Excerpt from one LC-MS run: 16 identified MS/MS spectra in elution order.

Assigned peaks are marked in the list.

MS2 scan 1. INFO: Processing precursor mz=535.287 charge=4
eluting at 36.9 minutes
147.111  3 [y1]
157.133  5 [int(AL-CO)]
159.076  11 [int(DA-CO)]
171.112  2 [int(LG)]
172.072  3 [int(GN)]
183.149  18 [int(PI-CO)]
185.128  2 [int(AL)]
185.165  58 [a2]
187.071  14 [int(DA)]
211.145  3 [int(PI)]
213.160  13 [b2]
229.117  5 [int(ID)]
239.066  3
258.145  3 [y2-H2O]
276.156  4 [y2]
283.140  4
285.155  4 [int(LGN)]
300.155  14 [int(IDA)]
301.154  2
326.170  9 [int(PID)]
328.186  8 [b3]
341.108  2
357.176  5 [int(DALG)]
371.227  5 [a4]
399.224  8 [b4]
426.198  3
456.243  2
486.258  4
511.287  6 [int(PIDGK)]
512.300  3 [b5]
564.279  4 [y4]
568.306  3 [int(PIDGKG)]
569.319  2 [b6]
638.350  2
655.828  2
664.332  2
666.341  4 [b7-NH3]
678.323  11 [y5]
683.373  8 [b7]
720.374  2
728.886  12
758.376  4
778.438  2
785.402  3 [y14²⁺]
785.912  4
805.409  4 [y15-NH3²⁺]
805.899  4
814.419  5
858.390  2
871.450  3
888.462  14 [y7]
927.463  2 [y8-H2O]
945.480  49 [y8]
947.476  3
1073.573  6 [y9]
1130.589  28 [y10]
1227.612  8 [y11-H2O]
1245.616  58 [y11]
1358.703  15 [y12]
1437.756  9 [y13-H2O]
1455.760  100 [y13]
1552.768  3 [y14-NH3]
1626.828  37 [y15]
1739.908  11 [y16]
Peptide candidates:
  VIDALGNPIDGKGPINC(cam)KEK	almost certain, 99%
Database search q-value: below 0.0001 | Residues whose order the peaks leave open: V1-I2, P14-I15, C17-K18

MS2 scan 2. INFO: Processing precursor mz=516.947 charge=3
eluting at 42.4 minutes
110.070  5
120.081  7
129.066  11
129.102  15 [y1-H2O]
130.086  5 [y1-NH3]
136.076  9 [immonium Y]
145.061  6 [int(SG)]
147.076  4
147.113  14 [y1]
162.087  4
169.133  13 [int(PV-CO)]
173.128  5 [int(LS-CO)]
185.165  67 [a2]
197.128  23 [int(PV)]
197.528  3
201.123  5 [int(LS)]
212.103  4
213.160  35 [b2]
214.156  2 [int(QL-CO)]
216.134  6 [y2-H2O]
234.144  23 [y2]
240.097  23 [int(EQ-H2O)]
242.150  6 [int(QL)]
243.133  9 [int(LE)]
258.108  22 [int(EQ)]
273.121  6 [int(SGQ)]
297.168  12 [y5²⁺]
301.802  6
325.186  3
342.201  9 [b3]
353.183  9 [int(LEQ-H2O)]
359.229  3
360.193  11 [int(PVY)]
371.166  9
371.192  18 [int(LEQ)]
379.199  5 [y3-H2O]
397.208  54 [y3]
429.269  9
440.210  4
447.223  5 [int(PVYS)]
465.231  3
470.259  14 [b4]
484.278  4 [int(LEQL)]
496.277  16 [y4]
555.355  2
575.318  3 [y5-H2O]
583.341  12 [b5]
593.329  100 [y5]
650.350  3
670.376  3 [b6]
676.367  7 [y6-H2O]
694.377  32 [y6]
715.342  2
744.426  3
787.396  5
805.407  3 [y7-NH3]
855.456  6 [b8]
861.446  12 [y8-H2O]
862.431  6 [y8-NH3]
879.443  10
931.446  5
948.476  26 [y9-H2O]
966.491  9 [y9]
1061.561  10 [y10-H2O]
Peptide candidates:
  VLEQLSGQTPVYSK	almost certain, 99%
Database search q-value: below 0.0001 | Residues whose order the peaks leave open: V1-L2, G7-Q8

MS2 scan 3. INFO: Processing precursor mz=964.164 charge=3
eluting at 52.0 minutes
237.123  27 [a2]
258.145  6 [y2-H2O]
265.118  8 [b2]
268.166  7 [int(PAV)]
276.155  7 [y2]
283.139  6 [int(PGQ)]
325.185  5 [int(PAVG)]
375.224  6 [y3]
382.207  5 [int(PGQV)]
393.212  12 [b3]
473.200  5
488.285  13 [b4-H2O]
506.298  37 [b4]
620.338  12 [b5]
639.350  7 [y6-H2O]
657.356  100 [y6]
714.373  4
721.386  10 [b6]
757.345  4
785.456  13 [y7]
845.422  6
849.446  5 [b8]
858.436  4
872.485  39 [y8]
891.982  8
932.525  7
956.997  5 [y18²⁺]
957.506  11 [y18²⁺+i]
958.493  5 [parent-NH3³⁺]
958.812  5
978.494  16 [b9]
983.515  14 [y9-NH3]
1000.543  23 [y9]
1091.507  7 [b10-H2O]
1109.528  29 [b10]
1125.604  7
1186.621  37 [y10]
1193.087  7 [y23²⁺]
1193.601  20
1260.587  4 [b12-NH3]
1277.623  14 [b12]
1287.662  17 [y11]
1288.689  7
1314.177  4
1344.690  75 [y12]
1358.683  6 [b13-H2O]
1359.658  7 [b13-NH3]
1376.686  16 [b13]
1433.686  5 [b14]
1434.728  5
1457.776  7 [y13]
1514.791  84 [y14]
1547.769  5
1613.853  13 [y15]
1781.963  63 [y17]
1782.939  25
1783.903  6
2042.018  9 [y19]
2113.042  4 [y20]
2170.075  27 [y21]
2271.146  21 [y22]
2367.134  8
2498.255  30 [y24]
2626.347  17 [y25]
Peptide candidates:
  TYKLNTGAEMPAVGLGTWQSKPGQVEK	almost certain, 99%
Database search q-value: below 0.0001 | Residues whose order the peaks leave open: T1-Y2, P11-A12, P22-Q24, E26-K27

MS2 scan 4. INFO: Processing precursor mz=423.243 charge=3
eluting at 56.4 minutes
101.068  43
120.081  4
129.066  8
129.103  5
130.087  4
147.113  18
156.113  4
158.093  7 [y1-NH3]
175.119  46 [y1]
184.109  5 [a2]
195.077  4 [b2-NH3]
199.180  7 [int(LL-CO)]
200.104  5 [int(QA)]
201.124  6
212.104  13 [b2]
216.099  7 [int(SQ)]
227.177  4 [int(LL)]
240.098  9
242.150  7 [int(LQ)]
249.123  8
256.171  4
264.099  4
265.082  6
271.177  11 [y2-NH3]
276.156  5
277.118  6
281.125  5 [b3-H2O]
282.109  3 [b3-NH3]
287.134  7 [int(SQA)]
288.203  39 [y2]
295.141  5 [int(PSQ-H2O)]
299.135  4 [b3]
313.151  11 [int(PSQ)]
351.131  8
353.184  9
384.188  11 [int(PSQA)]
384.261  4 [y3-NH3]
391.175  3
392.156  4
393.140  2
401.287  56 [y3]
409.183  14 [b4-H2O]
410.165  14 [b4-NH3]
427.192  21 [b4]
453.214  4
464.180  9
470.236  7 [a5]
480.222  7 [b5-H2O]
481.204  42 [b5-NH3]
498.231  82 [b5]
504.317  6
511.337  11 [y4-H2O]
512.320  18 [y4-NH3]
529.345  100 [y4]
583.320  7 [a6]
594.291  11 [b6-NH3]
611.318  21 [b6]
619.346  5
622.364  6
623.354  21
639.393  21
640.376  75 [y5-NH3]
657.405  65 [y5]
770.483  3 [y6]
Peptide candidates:
  NPSQALQQLLR	almost certain, 99%
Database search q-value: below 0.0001 | Residues whose order the peaks leave open: N1-P2

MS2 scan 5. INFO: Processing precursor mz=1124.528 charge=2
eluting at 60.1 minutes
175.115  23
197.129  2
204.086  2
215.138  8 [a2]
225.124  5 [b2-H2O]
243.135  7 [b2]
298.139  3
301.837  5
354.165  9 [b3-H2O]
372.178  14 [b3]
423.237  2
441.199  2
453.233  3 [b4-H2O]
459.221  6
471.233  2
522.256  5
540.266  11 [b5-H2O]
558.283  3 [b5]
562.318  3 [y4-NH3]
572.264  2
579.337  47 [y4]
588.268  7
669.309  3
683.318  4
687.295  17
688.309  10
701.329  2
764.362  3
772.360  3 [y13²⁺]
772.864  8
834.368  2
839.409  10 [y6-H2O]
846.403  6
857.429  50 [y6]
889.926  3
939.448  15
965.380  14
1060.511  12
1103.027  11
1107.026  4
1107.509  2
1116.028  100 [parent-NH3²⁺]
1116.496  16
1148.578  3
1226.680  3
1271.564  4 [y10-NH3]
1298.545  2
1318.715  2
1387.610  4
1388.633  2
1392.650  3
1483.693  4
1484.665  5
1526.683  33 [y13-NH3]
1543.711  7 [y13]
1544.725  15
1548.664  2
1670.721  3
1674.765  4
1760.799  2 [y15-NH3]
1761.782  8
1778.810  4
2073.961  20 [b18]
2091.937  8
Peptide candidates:
  EIEVSFPSASQTDYDFTRR	highly likely, 90%
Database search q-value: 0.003 | Residues whose order the peaks leave open: E1-I2, V4-S5, P7-D13, Y14-D15, F16-R18

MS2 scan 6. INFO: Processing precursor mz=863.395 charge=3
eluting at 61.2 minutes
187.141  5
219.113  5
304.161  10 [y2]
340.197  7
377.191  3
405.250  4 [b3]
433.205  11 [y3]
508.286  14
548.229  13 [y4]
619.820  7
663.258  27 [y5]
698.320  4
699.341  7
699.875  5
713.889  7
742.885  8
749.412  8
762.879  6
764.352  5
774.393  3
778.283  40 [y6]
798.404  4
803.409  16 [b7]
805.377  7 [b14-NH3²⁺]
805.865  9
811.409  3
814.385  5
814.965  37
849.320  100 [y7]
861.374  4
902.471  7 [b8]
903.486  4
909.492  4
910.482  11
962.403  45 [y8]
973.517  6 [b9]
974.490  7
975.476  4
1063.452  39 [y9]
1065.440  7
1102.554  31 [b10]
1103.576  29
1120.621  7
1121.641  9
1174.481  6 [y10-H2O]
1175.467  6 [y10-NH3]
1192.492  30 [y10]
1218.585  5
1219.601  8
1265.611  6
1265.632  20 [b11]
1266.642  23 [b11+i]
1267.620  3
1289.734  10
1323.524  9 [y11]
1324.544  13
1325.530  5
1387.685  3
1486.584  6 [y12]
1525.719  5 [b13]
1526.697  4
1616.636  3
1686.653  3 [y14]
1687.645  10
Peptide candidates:
  KYIFGGHVAEYMETLADDDEER	almost certain, 99%
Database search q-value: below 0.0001 | Residues whose order the peaks leave open: K1-I3, F4-H7, E21-R22

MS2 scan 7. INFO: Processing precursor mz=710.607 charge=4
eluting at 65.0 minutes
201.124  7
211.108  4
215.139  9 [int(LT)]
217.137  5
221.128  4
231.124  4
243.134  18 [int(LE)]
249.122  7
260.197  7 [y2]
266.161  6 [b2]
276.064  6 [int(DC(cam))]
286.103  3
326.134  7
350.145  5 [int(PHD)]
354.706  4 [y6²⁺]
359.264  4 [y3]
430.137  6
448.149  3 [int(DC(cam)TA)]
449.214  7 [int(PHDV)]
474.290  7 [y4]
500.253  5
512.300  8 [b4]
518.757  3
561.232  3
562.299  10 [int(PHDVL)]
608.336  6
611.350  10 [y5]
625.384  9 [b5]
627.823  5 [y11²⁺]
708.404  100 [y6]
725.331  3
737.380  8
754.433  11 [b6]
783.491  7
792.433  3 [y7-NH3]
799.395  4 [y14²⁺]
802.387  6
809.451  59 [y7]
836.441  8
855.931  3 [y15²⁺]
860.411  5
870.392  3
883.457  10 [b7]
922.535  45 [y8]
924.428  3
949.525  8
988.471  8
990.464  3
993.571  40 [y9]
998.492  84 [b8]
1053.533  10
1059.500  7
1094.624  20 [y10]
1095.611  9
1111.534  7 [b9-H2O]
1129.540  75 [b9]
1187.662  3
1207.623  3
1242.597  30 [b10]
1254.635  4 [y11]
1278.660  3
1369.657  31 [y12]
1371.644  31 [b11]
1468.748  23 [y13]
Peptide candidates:
  KHFVLEEDMLEVDC(cam)TALTPHDVLK	almost certain, 99%
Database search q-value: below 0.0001 | Residues whose order the peaks leave open: K1-H2, F3-V4, L23-K24
Probable co-eluting peptide: VHGM(ox)ANVQAEELVEFASGVK [z=3] - y6 (608.336), y7 (737.380), b9 (924.428), y11 (1207.623), y12 (1278.660)

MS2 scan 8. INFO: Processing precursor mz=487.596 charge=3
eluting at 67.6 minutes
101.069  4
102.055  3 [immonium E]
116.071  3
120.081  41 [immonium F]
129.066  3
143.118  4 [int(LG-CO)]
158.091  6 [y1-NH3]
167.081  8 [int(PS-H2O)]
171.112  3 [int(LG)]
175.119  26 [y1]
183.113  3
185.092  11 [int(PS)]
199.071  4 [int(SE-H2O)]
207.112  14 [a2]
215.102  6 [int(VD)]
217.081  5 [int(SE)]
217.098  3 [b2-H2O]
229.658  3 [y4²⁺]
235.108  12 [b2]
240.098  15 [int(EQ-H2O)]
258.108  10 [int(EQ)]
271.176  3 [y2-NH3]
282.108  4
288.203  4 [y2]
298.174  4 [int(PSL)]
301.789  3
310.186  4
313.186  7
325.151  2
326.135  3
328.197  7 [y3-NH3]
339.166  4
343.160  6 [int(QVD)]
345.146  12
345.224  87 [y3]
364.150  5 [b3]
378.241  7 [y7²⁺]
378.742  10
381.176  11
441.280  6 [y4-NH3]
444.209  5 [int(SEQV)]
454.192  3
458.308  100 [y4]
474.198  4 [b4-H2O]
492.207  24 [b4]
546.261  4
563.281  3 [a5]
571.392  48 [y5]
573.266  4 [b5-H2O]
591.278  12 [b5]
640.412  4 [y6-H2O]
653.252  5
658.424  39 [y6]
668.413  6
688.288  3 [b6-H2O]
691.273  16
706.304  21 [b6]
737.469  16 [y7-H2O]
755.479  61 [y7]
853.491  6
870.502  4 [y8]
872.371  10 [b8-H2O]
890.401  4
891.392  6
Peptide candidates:
  FSEQVDPSLLGLR	almost certain, 99%
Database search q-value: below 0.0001 | Residues whose order the peaks leave open: F1-S2

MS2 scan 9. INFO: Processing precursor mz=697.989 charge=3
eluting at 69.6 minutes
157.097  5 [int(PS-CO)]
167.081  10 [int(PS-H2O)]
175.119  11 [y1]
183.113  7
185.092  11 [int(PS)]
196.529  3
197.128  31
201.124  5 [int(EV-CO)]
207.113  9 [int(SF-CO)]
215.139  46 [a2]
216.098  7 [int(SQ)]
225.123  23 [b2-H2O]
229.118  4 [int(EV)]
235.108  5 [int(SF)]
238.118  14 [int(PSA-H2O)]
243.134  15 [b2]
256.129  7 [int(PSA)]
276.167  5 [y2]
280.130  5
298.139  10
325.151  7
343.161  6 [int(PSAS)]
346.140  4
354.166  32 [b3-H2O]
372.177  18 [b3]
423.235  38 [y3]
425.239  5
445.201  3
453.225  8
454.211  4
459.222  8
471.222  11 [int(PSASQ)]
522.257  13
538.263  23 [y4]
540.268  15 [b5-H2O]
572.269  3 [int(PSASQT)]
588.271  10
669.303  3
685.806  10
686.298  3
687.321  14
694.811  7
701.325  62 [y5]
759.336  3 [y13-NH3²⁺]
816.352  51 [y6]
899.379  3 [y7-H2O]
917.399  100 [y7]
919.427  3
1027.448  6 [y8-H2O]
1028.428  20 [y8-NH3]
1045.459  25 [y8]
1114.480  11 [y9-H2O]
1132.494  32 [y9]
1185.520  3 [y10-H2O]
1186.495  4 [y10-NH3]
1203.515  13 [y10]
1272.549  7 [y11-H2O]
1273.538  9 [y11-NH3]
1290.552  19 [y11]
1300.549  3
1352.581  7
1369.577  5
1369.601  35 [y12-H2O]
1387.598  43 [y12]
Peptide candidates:
  EIEVSFPSASQTDYDFTR	almost certain, 99%
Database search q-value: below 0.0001 | Residues whose order the peaks leave open: E1-I2, V4-F6

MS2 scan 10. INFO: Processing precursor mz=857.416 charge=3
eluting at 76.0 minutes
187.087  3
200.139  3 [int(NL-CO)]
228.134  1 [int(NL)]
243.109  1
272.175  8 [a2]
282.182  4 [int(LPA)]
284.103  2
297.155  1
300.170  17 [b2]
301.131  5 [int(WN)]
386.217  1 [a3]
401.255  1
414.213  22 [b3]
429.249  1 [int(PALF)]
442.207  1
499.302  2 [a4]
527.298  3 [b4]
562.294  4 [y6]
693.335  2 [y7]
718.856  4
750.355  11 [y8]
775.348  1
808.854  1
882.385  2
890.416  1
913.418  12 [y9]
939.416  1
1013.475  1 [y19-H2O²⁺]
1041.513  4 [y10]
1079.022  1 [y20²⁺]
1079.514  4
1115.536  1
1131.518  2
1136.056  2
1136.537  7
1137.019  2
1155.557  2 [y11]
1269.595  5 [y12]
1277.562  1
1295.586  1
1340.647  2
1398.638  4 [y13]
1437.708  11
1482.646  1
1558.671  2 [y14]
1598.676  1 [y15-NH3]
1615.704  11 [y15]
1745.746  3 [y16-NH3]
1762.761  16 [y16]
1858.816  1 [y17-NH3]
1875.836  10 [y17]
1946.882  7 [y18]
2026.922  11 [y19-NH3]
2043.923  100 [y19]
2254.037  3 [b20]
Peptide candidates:
  LWNLPALFGC(cam)ENNKYGMGTSAAR	almost certain, 99%
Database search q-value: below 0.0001 | Residues whose order the peaks leave open: L1-W2, G18-S20, A21-R23

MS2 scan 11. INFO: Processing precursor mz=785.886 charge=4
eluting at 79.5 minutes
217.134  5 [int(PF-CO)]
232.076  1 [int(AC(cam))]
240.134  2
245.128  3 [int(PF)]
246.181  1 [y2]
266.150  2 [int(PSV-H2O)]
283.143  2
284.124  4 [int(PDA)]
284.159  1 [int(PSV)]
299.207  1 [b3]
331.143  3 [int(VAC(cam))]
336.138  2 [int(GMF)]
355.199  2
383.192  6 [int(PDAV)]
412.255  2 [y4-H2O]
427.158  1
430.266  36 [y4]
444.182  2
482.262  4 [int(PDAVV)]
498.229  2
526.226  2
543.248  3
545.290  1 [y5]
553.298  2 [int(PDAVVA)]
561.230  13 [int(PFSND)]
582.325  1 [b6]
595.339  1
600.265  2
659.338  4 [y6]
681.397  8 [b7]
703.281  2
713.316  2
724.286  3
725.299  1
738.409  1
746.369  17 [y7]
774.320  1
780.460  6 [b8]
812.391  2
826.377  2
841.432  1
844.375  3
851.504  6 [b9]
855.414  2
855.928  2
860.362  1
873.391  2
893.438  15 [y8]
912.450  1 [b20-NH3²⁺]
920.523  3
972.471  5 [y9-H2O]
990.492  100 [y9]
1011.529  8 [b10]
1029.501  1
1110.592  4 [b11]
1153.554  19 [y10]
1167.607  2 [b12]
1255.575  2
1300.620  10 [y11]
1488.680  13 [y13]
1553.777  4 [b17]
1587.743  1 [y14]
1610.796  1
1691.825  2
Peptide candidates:
  GKLPDAVVAC(cam)VGGGSNAVGMFYPFSNDPSVK	almost certain, 99%
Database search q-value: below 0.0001 | Residues whose order the peaks leave open: G1-L3, P4-A6, G13-A17, G19-M20, P28-S29, V30-K31

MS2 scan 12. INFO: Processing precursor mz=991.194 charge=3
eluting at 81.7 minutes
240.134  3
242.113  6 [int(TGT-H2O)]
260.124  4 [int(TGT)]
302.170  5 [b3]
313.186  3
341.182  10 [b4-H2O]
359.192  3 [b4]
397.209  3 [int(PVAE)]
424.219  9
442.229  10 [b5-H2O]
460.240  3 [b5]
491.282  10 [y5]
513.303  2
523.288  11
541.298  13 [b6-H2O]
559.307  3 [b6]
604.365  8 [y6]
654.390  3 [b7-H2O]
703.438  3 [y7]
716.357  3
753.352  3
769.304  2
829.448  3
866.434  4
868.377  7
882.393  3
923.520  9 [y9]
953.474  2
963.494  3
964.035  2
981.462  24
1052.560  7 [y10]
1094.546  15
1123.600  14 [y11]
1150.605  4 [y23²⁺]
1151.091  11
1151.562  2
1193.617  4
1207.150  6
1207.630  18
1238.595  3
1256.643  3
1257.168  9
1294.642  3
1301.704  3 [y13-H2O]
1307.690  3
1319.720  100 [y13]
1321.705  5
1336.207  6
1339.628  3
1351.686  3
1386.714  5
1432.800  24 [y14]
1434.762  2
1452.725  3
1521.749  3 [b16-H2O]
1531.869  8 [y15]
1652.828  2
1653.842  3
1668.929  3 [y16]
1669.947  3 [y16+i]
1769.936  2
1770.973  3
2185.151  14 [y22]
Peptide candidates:
  SLTGTVIDSGDGVTHVIPVAEGYVIGSSIK	almost certain, 99%
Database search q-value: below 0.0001 | Residues whose order the peaks leave open: S1-T3, S9-T14, P18-V19, G22-Y23, G26-K30

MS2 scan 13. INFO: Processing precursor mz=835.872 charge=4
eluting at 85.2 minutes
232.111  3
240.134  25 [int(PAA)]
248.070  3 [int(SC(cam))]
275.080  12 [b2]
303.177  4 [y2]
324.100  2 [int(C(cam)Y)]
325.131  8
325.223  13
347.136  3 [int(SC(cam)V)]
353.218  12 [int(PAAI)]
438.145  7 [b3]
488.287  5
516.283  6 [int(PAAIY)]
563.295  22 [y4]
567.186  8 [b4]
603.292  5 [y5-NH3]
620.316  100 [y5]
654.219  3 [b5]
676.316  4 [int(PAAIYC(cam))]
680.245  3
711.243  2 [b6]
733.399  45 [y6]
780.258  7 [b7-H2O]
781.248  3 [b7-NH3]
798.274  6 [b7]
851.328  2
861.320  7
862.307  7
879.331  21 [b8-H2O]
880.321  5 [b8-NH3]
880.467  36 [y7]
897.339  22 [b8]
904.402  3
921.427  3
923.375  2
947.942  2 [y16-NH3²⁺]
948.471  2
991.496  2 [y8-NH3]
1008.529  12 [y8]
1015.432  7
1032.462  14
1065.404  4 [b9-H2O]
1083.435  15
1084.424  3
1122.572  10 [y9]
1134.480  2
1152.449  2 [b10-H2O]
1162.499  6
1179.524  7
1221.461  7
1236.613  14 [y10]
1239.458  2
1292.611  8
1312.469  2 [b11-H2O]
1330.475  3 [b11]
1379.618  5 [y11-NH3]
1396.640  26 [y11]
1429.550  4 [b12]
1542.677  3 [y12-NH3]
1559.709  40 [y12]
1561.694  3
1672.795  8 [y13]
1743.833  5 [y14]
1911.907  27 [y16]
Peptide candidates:
  NC(cam)YESGSVWSC(cam)VPAAIYC(cam)NNQFIGPYQR	almost certain, 99%
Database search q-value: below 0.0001 | Residues whose order the peaks leave open: N1-C2, W9-C11, P13-A14, P25-Y26, Q27-R28

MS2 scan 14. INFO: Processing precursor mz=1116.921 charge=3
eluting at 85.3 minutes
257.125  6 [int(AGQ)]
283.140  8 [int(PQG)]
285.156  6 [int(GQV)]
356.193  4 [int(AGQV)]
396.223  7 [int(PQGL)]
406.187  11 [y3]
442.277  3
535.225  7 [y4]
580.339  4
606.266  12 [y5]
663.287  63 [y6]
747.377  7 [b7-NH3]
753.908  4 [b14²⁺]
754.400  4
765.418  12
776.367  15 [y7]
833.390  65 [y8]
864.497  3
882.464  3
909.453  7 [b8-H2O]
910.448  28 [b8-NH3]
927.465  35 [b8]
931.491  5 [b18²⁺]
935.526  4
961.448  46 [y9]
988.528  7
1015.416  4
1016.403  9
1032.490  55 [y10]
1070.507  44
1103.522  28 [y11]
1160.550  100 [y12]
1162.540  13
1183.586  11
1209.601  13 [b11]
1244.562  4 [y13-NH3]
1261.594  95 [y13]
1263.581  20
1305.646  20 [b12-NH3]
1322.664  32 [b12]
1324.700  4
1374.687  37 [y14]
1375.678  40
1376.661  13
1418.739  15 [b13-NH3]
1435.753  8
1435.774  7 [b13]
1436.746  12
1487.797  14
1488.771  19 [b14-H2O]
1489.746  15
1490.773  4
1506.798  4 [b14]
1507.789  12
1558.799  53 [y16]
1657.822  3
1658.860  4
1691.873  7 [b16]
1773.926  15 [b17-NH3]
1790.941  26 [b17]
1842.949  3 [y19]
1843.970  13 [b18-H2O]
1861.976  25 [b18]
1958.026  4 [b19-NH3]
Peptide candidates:
  QIASHLNYPQGLLAGQVAIITGAAQGIGAEC(cam)AR	almost certain, 99%
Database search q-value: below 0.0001 | Residues whose order the peaks leave open: Q1-Y8, P9-G11, G15-Q16, C31-R33
Probable co-eluting peptide: HNDDEQYIWESSAGGTFNIIPDTEGEPLGR [z=3] - y4 (442.277), b8 (1015.416), y10 (1070.507), y11 (1183.586)

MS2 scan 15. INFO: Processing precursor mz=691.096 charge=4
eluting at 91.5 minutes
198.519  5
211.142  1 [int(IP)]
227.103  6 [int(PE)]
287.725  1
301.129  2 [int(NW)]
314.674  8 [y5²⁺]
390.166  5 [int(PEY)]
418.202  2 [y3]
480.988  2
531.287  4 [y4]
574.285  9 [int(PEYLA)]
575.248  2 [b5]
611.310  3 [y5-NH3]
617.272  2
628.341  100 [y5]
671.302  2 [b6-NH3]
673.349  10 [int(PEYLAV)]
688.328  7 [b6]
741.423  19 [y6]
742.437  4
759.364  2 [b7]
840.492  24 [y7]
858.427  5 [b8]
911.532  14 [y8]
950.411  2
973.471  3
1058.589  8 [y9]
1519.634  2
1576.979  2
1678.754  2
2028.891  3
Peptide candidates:
  ANPEYLAVNWESSGGGAFAVIPLNER	highly likely, 90%
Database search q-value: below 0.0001 | Residues whose order the peaks leave open: A1-Y5, N9-A17, N24-R26

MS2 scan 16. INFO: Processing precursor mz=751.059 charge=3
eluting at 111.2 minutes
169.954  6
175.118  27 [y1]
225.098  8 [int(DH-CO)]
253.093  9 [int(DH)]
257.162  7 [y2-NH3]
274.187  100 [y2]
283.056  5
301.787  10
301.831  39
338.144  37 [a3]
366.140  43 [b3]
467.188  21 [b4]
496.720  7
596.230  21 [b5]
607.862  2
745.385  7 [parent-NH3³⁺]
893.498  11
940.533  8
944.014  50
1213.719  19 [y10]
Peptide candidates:
  (ac)-ADHTEVDLDSIIDRLLEVR	highly likely, 90%
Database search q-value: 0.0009 | Residues whose order the peaks leave open: A1-H3, V6-D9, S10-E17

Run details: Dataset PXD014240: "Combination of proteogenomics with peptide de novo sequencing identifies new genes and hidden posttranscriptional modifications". The sample was taken from Sordaria macrospora. Experimental condition: strain: R19027 (wild type); genotype: wild type; genome: PRJNA391581; material: mycelium; time: 7 days; medium: BMM liquid medium; method: trypsin digestion, pH 8. The proteins had been digested by trypsin.